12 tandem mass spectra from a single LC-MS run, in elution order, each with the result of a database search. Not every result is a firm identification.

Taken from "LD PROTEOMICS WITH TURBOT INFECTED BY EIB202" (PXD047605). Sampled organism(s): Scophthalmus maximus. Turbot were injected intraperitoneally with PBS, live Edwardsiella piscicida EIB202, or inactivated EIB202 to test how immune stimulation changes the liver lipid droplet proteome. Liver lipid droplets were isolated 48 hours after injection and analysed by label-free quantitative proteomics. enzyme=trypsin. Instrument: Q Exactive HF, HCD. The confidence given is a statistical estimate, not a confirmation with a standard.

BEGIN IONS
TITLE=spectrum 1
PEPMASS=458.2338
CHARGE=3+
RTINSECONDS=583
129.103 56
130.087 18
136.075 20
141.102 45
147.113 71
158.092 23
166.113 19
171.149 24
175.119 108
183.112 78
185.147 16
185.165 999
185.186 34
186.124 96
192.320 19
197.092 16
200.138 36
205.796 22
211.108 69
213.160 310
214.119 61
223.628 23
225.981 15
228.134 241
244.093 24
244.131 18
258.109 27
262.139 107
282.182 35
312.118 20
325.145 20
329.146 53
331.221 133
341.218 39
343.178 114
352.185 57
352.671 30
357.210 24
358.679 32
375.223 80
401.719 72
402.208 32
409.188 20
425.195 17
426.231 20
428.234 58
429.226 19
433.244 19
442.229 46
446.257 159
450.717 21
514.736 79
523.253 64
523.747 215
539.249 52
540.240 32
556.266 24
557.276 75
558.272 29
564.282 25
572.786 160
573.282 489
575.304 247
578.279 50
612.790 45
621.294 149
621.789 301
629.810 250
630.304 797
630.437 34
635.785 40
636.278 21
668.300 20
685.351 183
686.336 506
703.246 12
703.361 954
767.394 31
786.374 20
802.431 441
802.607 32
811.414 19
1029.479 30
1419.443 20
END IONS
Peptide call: INVENVEEN[+0.9840]RR 95%
Error: +3.9 ppm
Residues whose order the peaks leave open: E4-N5
Fragment assignments:
| m/z | ion |
|---|---|
| 175.119 | y_1 |
| 331.221 | y_2 |
| 166.113 | y_2++ |
| 223.628 | y_3++ |
| 352.671 | y_5++ |
| 402.208 | y_6++ |
| 523.747 | y_8++ |
| 573.282 | y_9++ |
| 630.304 | y_10++ |
| 228.134 | b_2 |
| 158.092 | y_1-NH3 |
| 428.234 | y_3-H2O |
| 429.226 | y_3-NH3 |
| 557.276 | y_4-H2O |
| 786.374 | y_6-NH3 |
| 450.717 | y_7-NH3++ |
| 564.282 | y_9-H2O++ |
| 621.294 | y_10-H2O++ |
| 621.789 | y_10-NH3++ |
| 211.108 | b_2-NH3 |
| 200.138 | a_2 |
| 442.229 | internal VENV |

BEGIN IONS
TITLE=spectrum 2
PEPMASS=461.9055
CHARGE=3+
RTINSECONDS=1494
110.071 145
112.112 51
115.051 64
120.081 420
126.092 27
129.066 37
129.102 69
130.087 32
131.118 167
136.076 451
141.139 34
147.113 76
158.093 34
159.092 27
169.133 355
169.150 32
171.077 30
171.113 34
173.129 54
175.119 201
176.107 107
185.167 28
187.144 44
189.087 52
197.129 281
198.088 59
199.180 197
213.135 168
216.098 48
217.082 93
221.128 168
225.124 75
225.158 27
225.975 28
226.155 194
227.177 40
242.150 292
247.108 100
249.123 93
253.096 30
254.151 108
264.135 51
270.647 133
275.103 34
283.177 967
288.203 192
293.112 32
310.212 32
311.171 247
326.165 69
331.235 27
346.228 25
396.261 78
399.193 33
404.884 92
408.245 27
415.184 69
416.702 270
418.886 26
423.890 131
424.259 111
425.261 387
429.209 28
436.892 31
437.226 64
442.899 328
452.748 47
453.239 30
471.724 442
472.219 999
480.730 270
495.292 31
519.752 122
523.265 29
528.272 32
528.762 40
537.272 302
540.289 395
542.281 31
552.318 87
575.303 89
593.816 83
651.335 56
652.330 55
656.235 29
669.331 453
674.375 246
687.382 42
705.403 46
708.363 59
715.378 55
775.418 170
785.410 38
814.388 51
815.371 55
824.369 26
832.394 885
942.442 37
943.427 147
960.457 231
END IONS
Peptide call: GGT[-18.0106]LIQYEDHLR 85%
Error: +0.3 ppm
Residues whose order the peaks leave open: none
Fragment assignments:
| m/z | ion |
|---|---|
| 175.119 | y_1 |
| 288.203 | y_2 |
| 425.261 | y_3 |
| 213.135 | y_3++ |
| 540.289 | y_4 |
| 270.647 | y_4++ |
| 669.331 | y_5 |
| 832.394 | y_6 |
| 416.702 | y_6++ |
| 960.457 | y_7 |
| 480.730 | y_7++ |
| 537.272 | y_8++ |
| 593.816 | y_9++ |
| 423.890 | y_10+++ |
| 442.899 | y_11+++ |
| 115.051 | b_2 |
| 198.088 | b_3 |
| 311.171 | b_4 |
| 424.259 | b_5 |
| 552.318 | b_6 |
| 715.378 | b_7 |
| 158.093 | y_1-NH3 |
| 523.265 | y_4-NH3 |
| 326.165 | y_5-H2O++ |
| 814.388 | y_6-H2O |
| 815.371 | y_6-NH3 |
| 942.442 | y_7-H2O |
| 943.427 | y_7-NH3 |
| 471.724 | y_7-H2O++ |
| 472.219 | y_7-NH3++ |
| 528.272 | y_8-H2O++ |
| 528.762 | y_8-NH3++ |
| 283.177 | a_4 |
| 396.261 | a_5 |
| 687.382 | a_7 |
| 169.133 | internal T[-18.0106]L-CO |
| 197.129 | internal T[-18.0106]L |
| 199.180 | internal LI-CO |
| 227.177 | internal LI |
| 242.150 | internal IQ |
| 254.151 | internal GT[-18.0106]L |
| 275.103 | internal YE-H2O |
| 293.112 | internal YE |
| 310.212 | internal T[-18.0106]LI |
| 110.071 | H immonium |
| 136.076 | Y immonium |

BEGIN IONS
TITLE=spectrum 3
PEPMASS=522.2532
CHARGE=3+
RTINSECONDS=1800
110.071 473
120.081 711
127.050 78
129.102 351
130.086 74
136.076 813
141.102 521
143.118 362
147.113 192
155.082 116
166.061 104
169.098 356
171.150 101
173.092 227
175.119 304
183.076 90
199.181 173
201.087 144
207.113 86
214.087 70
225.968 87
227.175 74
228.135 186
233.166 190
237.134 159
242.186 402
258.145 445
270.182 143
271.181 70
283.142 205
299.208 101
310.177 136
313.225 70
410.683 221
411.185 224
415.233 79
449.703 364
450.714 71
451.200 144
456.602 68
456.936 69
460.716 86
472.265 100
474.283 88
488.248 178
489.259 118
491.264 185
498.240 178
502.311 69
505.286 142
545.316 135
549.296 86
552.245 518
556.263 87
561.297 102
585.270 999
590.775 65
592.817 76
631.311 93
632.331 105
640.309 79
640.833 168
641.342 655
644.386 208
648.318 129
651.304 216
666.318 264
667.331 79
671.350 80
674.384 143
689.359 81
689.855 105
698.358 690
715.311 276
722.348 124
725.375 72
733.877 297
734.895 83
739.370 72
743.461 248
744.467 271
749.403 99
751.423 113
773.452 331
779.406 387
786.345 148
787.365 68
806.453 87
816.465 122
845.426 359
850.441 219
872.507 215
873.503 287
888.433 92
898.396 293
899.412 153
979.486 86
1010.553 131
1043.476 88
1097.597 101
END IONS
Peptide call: [+57.0215]-DIVHSGLAYTM[+15.9949]ER 40% / D[+57.0215]IVHSGLAYTM[+15.9949]ER 15%
Positional isomers that this scan does not fully resolve.
Fragment assignments, taking the likeliest candidate:
| m/z | ion |
|---|---|
| 175.119 | y_1 |
| 451.200 | y_3 |
| 552.245 | y_4 |
| 715.311 | y_5 |
| 786.345 | y_6 |
| 1043.476 | y_9 |
| 590.775 | y_10++ |
| 640.309 | y_11++ |
| 666.318 | b_6 |
| 779.406 | b_7 |
| 850.441 | b_8 |
| 488.248 | y_4-CH4SO |
| 722.348 | y_6-CH4SO |
| 979.486 | y_9-CH4SO |
| 631.311 | y_11-H2O++ |
| 648.318 | b_6-H2O |
| 258.145 | a_2 |
| 110.071 | H immonium |
| 136.076 | Y immonium |

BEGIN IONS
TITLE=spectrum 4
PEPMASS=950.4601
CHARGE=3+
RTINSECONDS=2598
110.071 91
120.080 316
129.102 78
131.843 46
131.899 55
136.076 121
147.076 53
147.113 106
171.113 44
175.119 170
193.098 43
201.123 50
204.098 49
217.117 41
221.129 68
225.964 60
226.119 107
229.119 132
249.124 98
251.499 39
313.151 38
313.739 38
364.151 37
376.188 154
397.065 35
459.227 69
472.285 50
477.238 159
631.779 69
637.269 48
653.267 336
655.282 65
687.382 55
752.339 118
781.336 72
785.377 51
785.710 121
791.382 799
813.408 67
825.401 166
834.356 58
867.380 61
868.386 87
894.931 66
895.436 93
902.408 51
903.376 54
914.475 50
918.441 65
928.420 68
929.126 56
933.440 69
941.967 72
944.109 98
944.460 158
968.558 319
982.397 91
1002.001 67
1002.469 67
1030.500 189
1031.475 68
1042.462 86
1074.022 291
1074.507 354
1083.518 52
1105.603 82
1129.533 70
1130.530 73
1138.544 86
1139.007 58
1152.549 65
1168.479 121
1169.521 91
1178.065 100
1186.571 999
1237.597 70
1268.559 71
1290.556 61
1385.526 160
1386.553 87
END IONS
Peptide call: LDFTPQSGDVYSC[+57.0215]SVSHPALSQPVTR with an M+1 precursor 99%
Residues whose order the peaks leave open: L1-D2, P5-Q6, S12-S16, P18-L20, S21-Q22, P23-T25
Fragment assignments:
| m/z | ion |
|---|---|
| 175.119 | y_1 |
| 472.285 | y_4 |
| 687.382 | y_6 |
| 968.558 | y_9 |
| 1105.603 | y_10 |
| 813.408 | y_15++ |
| 894.931 | y_16++ |
| 944.460 | y_17++ |
| 1002.001 | y_18++ |
| 1030.500 | y_19++ |
| 1074.022 | y_20++ |
| 1186.571 | y_22++ |
| 229.119 | b_2 |
| 376.188 | b_3 |
| 477.238 | b_4 |
| 1129.533 | y_21-NH3++ |
| 1178.065 | y_22-NH3++ |
| 459.227 | b_4-H2O |
| 201.123 | a_2 |
| 944.109 | p-H2O+++ |
| 221.129 | internal FT-CO |
| 226.119 | internal PQ |
| 249.124 | internal FT |
| 313.151 | internal PQS |
| 364.151 | internal DFT |
| 110.071 | H immonium |
| 120.080 | F immonium |
| 136.076 | Y immonium |
| 895.436 | y_16++ isotope |

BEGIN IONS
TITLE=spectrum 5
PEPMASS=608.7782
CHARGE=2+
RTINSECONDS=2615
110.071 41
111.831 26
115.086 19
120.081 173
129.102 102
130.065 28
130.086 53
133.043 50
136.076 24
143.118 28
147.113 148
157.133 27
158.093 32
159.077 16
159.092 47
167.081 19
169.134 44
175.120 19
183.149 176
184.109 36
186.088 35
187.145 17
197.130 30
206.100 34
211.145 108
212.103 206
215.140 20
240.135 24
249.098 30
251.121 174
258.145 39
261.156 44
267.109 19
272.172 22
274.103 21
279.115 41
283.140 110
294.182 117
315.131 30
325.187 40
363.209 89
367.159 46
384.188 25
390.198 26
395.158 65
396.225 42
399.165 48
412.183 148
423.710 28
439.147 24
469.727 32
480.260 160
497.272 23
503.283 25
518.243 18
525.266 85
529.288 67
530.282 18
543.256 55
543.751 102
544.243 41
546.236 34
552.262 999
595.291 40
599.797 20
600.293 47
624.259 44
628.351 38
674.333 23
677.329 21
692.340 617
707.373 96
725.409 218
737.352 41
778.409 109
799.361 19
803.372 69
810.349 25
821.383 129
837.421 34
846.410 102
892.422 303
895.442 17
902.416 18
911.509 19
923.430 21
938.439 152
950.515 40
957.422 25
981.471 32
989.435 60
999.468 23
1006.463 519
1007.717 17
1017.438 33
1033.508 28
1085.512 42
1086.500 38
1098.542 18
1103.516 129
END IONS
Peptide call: MFC[+57.0215]AGFLEGGK 95%
Error: +0.2 ppm
Residues whose order the peaks leave open: G5-F6
Fragment assignments:
| m/z | ion |
|---|---|
| 147.113 | y_1 |
| 261.156 | y_3 |
| 390.198 | y_4 |
| 503.283 | y_5 |
| 707.373 | y_7 |
| 778.409 | y_8 |
| 938.439 | y_9 |
| 469.727 | y_9++ |
| 1085.512 | y_10 |
| 543.256 | y_10++ |
| 279.115 | b_2 |
| 439.147 | b_3 |
| 129.102 | y_1-H2O |
| 130.086 | y_1-NH3 |
| 251.121 | a_2 |
| 120.081 | F immonium |
| 133.043 | C(cam) immonium |

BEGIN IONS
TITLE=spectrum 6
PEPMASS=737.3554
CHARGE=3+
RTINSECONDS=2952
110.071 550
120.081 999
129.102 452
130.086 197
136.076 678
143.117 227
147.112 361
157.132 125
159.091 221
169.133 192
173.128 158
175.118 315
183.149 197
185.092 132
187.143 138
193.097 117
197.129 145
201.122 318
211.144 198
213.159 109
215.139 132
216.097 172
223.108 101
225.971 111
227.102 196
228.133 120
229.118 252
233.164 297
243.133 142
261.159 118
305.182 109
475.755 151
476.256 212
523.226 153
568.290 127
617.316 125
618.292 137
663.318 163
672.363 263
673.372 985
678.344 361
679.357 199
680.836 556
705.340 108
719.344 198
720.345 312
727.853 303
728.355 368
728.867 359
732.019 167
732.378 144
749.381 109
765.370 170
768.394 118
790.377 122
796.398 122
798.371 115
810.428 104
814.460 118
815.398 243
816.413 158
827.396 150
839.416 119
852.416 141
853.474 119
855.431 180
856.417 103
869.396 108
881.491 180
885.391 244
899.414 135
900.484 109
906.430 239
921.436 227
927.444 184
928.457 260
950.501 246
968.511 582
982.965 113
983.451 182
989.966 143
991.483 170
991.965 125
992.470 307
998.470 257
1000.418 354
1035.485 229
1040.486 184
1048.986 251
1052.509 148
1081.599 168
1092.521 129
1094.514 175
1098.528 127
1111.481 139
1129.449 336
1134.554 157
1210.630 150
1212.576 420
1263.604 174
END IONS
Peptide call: IDQTRPVASLEDSQFHYGF 99%
Error: +0.2 ppm
Residues whose order the peaks leave open: T4-A8, Q14-F15, H16-Y17, G18-F19
Fragment assignments:
| m/z | ion |
|---|---|
| 223.108 | y_2 |
| 523.226 | y_4 |
| 798.371 | y_6 |
| 885.391 | y_7 |
| 1000.418 | y_8 |
| 1129.449 | y_9 |
| 927.444 | y_16++ |
| 991.483 | y_17++ |
| 1048.986 | y_18++ |
| 229.118 | b_2 |
| 881.491 | b_8 |
| 968.511 | b_9 |
| 1081.599 | b_10 |
| 1210.630 | b_11 |
| 982.965 | y_17-NH3++ |
| 1040.486 | y_18-NH3++ |
| 950.501 | b_9-H2O |
| 475.755 | b_9-H2O++ |
| 476.256 | b_9-NH3++ |
| 201.122 | a_2 |
| 110.071 | H immonium |
| 120.081 | F immonium |
| 136.076 | Y immonium |

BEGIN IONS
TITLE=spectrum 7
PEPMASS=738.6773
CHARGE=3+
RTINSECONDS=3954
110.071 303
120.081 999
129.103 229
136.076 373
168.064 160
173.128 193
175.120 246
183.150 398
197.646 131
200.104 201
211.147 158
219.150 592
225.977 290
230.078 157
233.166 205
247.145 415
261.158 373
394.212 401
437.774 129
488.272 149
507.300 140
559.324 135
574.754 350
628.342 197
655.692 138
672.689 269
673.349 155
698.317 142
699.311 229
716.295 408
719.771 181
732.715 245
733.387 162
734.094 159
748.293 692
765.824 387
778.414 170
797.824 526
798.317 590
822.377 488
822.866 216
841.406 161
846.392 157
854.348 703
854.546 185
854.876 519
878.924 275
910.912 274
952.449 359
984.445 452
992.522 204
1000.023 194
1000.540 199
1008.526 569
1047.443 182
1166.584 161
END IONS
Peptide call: FVFILVGPSQSGM[+15.9949]DYSESGR, carrying a sodium ion in place of a proton (+21.982 Da) at an undetermined site 40%
Fragment assignments:
| m/z | ion |
|---|---|
| 175.120 | y_1 |
| 698.317 | y_6 |
| 719.771 | y_13++ |
| 748.293 | y_14++ |
| 797.824 | y_15++ |
| 910.912 | y_17++ |
| 984.445 | y_18++ |
| 247.145 | b_2 |
| 394.212 | b_3 |
| 507.300 | b_4 |
| 716.295 | y_14-CH4SO++ |
| 765.824 | y_15-CH4SO++ |
| 952.449 | y_18-CH4SO++ |
| 219.150 | a_2 |
| 120.081 | F immonium |
| 136.076 | Y immonium |

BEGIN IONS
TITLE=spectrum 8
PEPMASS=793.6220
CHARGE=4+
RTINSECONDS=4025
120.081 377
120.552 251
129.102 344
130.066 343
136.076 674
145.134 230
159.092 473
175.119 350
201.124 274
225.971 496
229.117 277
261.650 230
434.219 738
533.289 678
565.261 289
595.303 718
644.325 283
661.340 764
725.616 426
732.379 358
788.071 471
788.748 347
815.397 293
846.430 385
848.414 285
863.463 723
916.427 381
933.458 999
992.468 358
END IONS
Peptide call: VELLHN[+0.9840]GVWGTVC[+57.0215]DDQWDISNAQVVC[+57.0215]R 90%
Error: +1.2 ppm
Residues whose order the peaks leave open: V1-E2, L3-V8, W9-I19, V25-C26
Fragment assignments:
| m/z | ion |
|---|---|
| 175.119 | y_1 |
| 434.219 | y_3 |
| 533.289 | y_4 |
| 661.340 | y_5 |
| 732.379 | y_6 |
| 846.430 | y_7 |
| 933.458 | y_8 |
| 229.117 | b_2 |
| 863.463 | b_8 |
| 644.325 | y_5-NH3 |
| 916.427 | y_8-NH3 |
| 595.303 | b_11-H2O++ |
| 201.124 | a_2 |
| 159.092 | W immonium |

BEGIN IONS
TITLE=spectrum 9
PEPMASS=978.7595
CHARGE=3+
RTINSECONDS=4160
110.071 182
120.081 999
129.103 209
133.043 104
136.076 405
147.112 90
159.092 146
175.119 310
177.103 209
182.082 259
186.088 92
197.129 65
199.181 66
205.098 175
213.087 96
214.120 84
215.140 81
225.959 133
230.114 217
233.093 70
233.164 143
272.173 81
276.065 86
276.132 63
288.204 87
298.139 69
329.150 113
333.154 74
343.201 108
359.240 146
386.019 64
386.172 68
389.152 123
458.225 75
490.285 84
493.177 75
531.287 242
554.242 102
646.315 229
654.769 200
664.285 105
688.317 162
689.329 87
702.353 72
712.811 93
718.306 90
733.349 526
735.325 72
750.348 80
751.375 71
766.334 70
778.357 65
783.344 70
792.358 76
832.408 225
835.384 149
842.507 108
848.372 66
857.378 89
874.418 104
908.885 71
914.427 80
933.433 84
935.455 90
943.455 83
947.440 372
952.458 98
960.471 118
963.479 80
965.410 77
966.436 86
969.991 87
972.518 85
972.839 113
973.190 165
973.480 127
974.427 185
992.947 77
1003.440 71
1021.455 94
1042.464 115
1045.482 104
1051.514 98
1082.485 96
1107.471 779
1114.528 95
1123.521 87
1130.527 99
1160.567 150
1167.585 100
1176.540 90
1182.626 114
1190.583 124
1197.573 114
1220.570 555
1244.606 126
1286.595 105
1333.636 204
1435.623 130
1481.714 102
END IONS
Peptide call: TQLDTEFGEGN[+0.9840]C[+57.0215]TFILC[+57.0215]DVSDGDALR 60% / TQLDTEFGEGNC[+57.0215]TFILC[+57.0215]DVSDGDALR with an M+1 precursor 30%
Either deamidation, or the instrument picked a heavier isotope.
Fragment assignments, taking the likeliest candidate:
| m/z | ion |
|---|---|
| 175.119 | y_1 |
| 288.204 | y_2 |
| 359.240 | y_3 |
| 531.287 | y_5 |
| 646.315 | y_6 |
| 733.349 | y_7 |
| 832.408 | y_8 |
| 947.440 | y_9 |
| 1107.471 | y_10 |
| 554.242 | y_10++ |
| 1220.570 | y_11 |
| 1333.636 | y_12 |
| 230.114 | b_2 |
| 343.201 | b_3 |
| 458.225 | b_4 |
| 688.317 | b_6 |
| 835.384 | b_7 |
| 1021.455 | b_9 |
| 213.087 | b_2-NH3 |
| 1003.440 | b_9-H2O |
| 177.103 | internal FG-CO |
| 205.098 | internal FG |
| 276.065 | internal N[+0.9840]C[+57.0215] |
| 389.152 | internal LC[+57.0215]D |
| 120.081 | F immonium |
| 133.043 | C(cam) immonium |

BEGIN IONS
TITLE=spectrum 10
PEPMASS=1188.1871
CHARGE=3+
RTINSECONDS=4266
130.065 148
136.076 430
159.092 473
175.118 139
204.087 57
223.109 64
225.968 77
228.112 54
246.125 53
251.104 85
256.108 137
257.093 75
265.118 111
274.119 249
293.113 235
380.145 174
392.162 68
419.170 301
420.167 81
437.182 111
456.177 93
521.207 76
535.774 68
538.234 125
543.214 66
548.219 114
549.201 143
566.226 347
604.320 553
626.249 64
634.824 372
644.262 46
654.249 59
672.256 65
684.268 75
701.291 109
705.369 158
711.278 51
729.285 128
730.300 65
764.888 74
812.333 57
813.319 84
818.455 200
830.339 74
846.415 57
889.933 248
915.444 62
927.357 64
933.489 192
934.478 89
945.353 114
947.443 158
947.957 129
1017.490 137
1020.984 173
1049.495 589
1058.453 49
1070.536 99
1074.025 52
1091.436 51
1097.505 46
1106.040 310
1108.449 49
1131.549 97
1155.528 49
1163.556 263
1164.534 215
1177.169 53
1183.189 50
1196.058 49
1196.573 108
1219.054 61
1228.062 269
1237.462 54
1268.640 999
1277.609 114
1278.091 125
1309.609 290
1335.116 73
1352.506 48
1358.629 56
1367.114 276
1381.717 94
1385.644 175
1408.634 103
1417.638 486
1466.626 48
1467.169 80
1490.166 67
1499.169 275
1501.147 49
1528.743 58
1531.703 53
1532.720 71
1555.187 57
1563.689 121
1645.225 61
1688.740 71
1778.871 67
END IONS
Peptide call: WSYEYTDYEDLGFDSYM[+15.9949]IPTHDLTPGQFR 99%
Error: +1.3 ppm
Residues whose order the peaks leave open: P19-T20, P25-F28
Fragment assignments:
| m/z | ion |
|---|---|
| 175.118 | y_1 |
| 604.320 | y_5 |
| 705.369 | y_6 |
| 818.455 | y_7 |
| 933.489 | y_8 |
| 1070.536 | y_9 |
| 535.774 | y_9++ |
| 1268.640 | y_11 |
| 634.824 | y_11++ |
| 1381.717 | y_12 |
| 1528.743 | y_13 |
| 764.888 | y_13++ |
| 846.415 | y_14++ |
| 1778.871 | y_15 |
| 889.933 | y_15++ |
| 947.443 | y_16++ |
| 1020.984 | y_17++ |
| 1049.495 | y_18++ |
| 1106.040 | y_19++ |
| 1163.556 | y_20++ |
| 1228.062 | y_21++ |
| 1309.609 | y_22++ |
| 1367.114 | y_23++ |
| 1417.638 | y_24++ |
| 1499.169 | y_25++ |
| 1563.689 | y_26++ |
| 1645.225 | y_27++ |
| 1688.740 | y_28++ |
| 274.119 | b_2 |
| 437.182 | b_3 |
| 566.226 | b_4 |
| 729.285 | b_5 |
| 830.339 | b_6 |
| 945.353 | b_7 |
| 1237.462 | b_9 |
| 1352.506 | b_10 |
| 915.444 | y_16-CH4SO++ |
| 1017.490 | y_18-CH4SO++ |
| 1097.505 | y_19-NH3++ |
| 1131.549 | y_20-CH4SO++ |
| 1219.054 | y_21-H2O++ |
| 1277.609 | y_22-CH4SO++ |
| 1335.116 | y_23-CH4SO++ |
| 1385.644 | y_24-CH4SO++ |
| 1408.634 | y_24-H2O++ |
| 1467.169 | y_25-CH4SO++ |
| 1490.166 | y_25-H2O++ |
| 1555.187 | y_26-NH3++ |
| 256.108 | b_2-H2O |
| 419.170 | b_3-H2O |
| 548.219 | b_4-H2O |
| 711.278 | b_5-H2O |
| 812.333 | b_6-H2O |
| 927.357 | b_7-H2O |
| 246.125 | a_2 |
| 538.234 | a_4 |
| 701.291 | a_5 |
| 223.109 | internal SY-CO |
| 251.104 | internal SY |
| 265.118 | internal YT |
| 293.113 | internal YE |
| 380.145 | internal SYE |
| 456.177 | internal YEY |
| 543.214 | internal SYEY |
| 136.076 | Y immonium |
| 159.092 | W immonium |

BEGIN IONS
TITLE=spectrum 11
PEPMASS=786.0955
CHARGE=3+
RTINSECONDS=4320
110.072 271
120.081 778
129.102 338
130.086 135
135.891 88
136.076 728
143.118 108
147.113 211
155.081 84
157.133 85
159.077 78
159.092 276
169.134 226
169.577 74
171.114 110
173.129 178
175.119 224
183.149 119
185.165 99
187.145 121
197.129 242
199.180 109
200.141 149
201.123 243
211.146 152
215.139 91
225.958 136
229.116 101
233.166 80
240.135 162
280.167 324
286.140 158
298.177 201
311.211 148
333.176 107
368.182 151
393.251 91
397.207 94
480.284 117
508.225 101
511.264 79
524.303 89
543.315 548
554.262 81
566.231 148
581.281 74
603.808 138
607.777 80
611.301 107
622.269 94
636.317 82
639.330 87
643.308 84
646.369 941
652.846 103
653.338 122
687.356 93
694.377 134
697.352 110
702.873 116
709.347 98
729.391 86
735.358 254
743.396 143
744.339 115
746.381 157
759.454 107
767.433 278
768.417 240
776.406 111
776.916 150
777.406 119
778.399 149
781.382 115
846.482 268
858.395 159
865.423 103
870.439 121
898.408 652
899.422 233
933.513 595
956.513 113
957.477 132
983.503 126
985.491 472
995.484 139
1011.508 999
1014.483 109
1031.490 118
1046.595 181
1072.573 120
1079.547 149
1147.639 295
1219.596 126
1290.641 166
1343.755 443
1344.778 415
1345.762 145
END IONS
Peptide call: HNGAQNLYIPVTISSIPVFQR with an M+2 precursor 99%
Residues whose order the peaks leave open: H1-Q5, P10-V11, P17-Q20
Fragment assignments:
| m/z | ion |
|---|---|
| 175.119 | y_1 |
| 646.369 | y_5 |
| 759.454 | y_6 |
| 846.482 | y_7 |
| 933.513 | y_8 |
| 1046.595 | y_9 |
| 1147.639 | y_10 |
| 1343.755 | y_12 |
| 508.225 | b_5 |
| 622.269 | b_6 |
| 735.358 | b_7 |
| 368.182 | b_7++ |
| 898.408 | b_8 |
| 1011.508 | b_9 |
| 1290.641 | b_12-H2O |
| 702.873 | b_13-NH3++ |
| 746.381 | b_14-NH3++ |
| 983.503 | a_9 |
| 280.167 | internal PVT-H2O |
| 298.177 | internal PVT |
| 110.072 | H immonium |
| 120.081 | F immonium |
| 136.076 | Y immonium |

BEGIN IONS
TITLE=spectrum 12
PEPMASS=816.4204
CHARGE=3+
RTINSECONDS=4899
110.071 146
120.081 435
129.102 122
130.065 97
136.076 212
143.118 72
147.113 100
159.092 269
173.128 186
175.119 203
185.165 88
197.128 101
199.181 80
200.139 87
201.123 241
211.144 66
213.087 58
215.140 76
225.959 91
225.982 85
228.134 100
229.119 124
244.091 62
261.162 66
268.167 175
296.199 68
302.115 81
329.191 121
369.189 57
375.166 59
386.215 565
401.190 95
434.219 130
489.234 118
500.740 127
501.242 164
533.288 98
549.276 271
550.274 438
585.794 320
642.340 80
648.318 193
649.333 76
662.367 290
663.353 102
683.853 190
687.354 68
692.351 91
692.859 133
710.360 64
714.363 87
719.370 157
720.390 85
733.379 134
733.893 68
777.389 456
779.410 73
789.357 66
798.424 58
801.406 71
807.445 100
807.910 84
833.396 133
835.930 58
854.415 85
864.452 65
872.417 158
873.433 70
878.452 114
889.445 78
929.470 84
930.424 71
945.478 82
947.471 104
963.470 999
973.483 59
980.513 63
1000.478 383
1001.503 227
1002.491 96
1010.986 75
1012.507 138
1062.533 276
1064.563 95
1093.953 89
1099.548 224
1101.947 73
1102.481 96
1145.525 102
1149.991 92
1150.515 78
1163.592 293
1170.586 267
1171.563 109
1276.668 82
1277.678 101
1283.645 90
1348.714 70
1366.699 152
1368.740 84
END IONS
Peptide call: YPDLPQSAQVALTVWDIYGPGR with an M+1 precursor 98%
Residues whose order the peaks leave open: Y1-L4, P5-A8, P20-G21
Fragment assignments:
| m/z | ion |
|---|---|
| 175.119 | y_1 |
| 329.191 | y_3 |
| 386.215 | y_4 |
| 549.276 | y_5 |
| 662.367 | y_6 |
| 777.389 | y_7 |
| 963.470 | y_8 |
| 1062.533 | y_9 |
| 1163.592 | y_10 |
| 1276.668 | y_11 |
| 489.234 | b_4 |
| 872.417 | b_8 |
| 1000.478 | b_9 |
| 1099.548 | b_10 |
| 1170.586 | b_11 |
| 1283.645 | b_12 |
| 369.189 | y_4-NH3 |
| 779.410 | y_14-NH3++ |
| 854.415 | b_8-H2O |
| 1366.699 | b_13-H2O |
| 375.166 | internal YGPG |
| 136.076 | Y immonium |
| 159.092 | W immonium |
| 550.274 | y_5 isotope |
| 1277.678 | y_11 isotope |